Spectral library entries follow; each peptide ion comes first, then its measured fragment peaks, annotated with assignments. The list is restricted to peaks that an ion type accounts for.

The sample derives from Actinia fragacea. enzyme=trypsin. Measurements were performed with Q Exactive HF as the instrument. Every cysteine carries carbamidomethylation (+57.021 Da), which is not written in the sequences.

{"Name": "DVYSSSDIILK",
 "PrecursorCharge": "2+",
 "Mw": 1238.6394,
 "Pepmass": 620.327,
 "masses": [187.11,136.08,215.10,862.49,147.11,1025.55,775.45,260.20,373.28,129.10,223.11,229.12,251.10,130.09,688.42,403.18,486.36,377.13],
 "heights": [1.00,0.66,0.33,0.26,0.19,0.18,0.16,0.11,0.10,0.10,0.09,0.07,0.07,0.06,0.05,0.05,0.05,0.04],
 "ann": ["a2","immonium Y","b2","y8","y1","y9","y7","y2","y3","y1-H2O","int(YS-CO)","int(DI)","int(YS)","y1-NH3","y6","int(SSDI)","y4","int(SSSD)"]}
Probability correct: 0.99